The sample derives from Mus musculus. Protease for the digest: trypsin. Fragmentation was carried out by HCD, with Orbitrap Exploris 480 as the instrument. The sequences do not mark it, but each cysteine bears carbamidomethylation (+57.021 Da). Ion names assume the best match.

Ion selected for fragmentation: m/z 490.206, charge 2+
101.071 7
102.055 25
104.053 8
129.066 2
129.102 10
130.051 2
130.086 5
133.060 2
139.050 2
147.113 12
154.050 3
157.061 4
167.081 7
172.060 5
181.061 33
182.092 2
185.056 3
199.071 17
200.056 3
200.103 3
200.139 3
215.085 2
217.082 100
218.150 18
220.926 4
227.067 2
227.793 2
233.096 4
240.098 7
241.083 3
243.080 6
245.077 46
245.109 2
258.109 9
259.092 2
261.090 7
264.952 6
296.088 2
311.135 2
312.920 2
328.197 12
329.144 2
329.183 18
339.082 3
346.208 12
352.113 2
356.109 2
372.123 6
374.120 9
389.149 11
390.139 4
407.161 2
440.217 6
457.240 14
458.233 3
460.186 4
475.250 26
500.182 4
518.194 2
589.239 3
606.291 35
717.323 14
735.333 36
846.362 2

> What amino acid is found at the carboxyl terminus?
The residue is lysine (K).

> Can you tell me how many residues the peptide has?
Peptide length = 8 residues.

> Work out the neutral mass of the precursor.
That works out to 978.397 Da: (m/z − 1.00728) × 2.

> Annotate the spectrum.
y1+ +K (147.113), y2+ +A (218.150), y3+ +Q (346.208), y4+ +E (475.250), y5+ +M (606.291), y6+ +E (735.333), b2+ +DE (245.077), b3+ +E (374.120), y1-H2O+ (129.102), y1-NH3+ (130.086), y2-H2O+ (200.139), y3-H2O+ (328.197), y3-NH3+ (329.183), y4-H2O+ (457.240), y6-H2O+ (717.323), y7-H2O+ (846.362), b2-H2O+ (227.067), b3-H2O+ (356.109), a2+ (217.082), internal QA (200.103), internal EM-CO (233.096), internal EQ-H2O (240.098), internal EE-H2O (241.083), internal EM-H2O (243.080), internal EQ (258.109), internal EE (259.092), internal EM (261.090), internal EQA-H2O (311.135), internal EQA (329.144), internal MEQ (389.149), internal MEQA (460.186), internal EMEQ (518.194), immonium Q (101.071), immonium E (102.055), immonium M (104.053)

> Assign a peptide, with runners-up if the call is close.
DEEMEQAK, 99%

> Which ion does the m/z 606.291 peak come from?
You are looking at y5+ at m/z 606.291, which corresponds to the last 5 residues (MEQAK), charge 1+.

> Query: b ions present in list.
b2 and b3.

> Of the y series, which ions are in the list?
y1, y2, y3, y4, y5 and y6.